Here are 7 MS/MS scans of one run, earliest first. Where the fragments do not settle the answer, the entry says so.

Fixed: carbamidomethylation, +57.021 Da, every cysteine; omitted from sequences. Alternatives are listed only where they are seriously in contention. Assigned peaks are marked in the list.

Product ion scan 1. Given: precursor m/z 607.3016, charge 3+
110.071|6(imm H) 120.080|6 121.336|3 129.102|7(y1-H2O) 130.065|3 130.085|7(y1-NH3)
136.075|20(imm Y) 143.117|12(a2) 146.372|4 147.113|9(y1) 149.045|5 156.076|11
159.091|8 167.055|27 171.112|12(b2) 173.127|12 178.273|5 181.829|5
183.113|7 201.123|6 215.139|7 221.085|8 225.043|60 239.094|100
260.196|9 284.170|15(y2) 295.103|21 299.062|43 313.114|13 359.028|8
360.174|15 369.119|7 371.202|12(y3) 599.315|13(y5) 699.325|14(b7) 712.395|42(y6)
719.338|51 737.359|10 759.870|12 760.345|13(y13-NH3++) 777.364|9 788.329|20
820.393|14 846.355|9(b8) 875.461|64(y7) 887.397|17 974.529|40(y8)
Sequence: LGIN(deam)GENM(ox)VYLDLSHK
Probability correct: 80%
Also possible: LGINGEN(deam)M(ox)VYLDLSHK (confidence 10%)

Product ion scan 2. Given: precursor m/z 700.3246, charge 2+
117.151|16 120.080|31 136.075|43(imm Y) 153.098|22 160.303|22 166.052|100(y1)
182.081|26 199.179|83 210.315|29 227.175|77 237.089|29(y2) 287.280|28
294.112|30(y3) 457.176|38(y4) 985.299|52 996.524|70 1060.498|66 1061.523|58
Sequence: EGNDISIITYGAM(ox)
Probability correct: 90%
Also possible: none

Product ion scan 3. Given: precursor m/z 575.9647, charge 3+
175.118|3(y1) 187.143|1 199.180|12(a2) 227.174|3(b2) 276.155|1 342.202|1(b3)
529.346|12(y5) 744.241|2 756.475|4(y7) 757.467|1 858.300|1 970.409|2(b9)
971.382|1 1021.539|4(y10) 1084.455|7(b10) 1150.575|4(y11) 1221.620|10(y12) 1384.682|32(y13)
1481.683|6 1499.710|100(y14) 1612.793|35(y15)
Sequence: LLDYAEAGDNIGALLR with a sodium ion in place of a proton (+21.982 Da); the site is not settled
Probability correct: 90%
Also possible: none

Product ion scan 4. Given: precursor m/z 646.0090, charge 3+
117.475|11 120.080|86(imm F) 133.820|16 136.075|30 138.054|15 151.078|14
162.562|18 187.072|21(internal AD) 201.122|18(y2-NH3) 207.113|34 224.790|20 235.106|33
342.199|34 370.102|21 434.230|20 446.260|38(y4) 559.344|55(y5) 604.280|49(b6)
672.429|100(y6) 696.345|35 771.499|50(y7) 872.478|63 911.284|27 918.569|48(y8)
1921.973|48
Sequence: AM(ox)VTQGVADEFVIIDIAK
Probability correct: 90%
Also possible: none

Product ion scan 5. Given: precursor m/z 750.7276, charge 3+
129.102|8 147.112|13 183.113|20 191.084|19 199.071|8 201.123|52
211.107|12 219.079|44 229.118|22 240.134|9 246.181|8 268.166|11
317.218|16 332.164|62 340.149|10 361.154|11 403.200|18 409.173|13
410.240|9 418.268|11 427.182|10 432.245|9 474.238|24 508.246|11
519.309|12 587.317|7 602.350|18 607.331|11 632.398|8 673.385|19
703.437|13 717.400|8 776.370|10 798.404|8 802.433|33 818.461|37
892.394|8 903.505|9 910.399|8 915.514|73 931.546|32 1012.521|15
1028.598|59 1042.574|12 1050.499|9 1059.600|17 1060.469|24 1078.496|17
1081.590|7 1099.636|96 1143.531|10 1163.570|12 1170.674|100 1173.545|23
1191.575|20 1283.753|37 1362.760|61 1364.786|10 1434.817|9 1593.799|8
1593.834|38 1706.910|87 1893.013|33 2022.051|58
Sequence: none found

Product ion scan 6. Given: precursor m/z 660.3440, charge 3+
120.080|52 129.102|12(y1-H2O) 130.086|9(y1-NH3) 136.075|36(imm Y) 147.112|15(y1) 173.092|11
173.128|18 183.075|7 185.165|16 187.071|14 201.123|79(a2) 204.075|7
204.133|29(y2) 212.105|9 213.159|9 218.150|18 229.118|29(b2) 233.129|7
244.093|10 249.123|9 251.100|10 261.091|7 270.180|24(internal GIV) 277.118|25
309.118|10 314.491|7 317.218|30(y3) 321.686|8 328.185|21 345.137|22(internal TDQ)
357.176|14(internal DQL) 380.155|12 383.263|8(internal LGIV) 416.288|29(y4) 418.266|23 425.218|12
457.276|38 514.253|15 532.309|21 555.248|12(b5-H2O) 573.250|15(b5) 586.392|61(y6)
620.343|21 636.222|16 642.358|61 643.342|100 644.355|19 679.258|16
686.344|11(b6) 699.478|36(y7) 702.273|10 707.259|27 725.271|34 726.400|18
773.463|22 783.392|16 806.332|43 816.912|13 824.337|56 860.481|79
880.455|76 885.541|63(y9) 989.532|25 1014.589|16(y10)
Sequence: DITDQLDYEGELGIVIGK picked at isotope +1
Probability correct: 90%
Also possible: none

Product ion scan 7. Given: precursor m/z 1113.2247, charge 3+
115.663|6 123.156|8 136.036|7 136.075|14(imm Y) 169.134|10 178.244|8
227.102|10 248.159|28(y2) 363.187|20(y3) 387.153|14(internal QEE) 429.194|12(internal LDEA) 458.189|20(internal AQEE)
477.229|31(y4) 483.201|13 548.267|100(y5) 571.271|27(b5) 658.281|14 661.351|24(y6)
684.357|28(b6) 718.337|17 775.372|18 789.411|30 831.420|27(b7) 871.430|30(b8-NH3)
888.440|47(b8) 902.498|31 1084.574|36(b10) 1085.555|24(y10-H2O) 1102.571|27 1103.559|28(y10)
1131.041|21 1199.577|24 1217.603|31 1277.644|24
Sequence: IAQEEIFGPVMSVITYNNLDEAIEIANDTK
Probability correct: 90%
Also possible: none

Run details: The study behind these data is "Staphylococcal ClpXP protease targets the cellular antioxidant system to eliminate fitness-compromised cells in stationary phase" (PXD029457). This one is from Staphylococcus aureus. Protein digestion was performed with trypsin. Instrument: Orbitrap Fusion Lumos.